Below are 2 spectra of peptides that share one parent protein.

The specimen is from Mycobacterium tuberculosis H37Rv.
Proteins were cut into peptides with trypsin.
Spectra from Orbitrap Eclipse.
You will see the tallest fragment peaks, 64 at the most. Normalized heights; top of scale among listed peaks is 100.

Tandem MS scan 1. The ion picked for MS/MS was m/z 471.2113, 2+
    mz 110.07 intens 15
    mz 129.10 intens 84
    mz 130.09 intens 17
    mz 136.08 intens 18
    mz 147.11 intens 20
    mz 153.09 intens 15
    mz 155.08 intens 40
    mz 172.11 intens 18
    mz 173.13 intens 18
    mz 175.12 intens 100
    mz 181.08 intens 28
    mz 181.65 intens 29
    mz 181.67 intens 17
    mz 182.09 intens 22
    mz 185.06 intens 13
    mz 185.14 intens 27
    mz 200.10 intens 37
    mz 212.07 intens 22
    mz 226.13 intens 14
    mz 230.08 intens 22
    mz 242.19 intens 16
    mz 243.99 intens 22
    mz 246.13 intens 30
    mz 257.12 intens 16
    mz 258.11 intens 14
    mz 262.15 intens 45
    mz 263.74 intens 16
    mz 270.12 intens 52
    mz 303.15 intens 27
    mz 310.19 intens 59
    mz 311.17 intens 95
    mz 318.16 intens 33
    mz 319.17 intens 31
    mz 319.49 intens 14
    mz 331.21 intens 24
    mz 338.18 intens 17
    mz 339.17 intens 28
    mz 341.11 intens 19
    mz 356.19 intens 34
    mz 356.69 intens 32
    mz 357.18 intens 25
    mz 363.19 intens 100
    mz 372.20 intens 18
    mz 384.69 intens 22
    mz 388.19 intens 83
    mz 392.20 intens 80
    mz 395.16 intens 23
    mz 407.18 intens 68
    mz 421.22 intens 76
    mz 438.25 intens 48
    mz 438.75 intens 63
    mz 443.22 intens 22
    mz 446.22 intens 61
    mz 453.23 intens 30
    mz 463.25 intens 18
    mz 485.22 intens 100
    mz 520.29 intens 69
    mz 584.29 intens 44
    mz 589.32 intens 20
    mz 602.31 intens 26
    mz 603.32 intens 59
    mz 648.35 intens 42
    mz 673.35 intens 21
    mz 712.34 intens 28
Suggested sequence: DNQVYM[Oxidation]R, firm, 98%
Identified fragments:
- 175.12: y1+ +R
- 485.22: y3+ +YM[Oxidation]
- 584.29: y4+ +V
- 712.34: y5+ +Q
- 230.08: b2+ +DN
- 421.22: y3-CH4SO+
- 520.29: y4-CH4SO+
- 648.35: y5-CH4SO+
- 212.07: b2-H2O+
- 341.11: b3-NH3+
- 136.08: imm(Y)

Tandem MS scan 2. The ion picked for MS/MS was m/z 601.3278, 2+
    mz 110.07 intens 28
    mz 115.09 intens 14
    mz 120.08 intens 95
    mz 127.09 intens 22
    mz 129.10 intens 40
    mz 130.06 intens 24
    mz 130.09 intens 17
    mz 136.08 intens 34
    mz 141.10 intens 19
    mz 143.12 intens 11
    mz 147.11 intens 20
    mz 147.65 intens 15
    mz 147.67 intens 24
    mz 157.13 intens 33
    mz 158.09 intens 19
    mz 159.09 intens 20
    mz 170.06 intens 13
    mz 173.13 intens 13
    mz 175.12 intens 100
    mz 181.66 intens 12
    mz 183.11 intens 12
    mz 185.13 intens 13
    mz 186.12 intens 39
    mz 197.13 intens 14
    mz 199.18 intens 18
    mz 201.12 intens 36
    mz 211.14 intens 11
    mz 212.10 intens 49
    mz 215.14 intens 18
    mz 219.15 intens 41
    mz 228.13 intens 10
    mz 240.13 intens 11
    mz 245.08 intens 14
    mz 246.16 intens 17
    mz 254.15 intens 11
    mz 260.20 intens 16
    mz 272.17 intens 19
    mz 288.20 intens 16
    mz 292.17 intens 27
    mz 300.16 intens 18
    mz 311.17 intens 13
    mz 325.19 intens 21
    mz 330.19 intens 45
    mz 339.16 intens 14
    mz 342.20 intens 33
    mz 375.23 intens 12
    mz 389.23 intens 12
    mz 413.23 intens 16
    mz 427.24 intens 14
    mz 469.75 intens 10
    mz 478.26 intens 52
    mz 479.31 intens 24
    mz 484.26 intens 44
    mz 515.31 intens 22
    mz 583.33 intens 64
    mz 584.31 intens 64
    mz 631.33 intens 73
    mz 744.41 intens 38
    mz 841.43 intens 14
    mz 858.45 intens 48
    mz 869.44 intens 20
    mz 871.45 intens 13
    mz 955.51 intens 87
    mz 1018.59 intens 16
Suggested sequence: VFPNLFATHR, firm, 99%
Identified fragments:
- 175.12: y1+ +R
- 413.23: y3+ +TH
- 484.26: y4+ +A
- 631.33: y5+ +F
- 744.41: y6+ +L
- 858.45: y7+ +N
- 955.51: y8+ +P
- 478.26: y8++
- 158.09: y1-NH3+
- 841.43: y7-NH3+
- 469.75: y8-NH3++
- 219.15: a2+
- 325.19: internal-PNL
- 110.07: imm(H)
- 120.08: imm(F)

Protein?
Uncharacterized protein Rv2411c (Rv2411c, P9WLA9).

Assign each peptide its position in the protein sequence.
VFPNLFATHR (208-217), DNQVYMR (281-287).

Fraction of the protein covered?
In residues: 17 of 551, or 3%.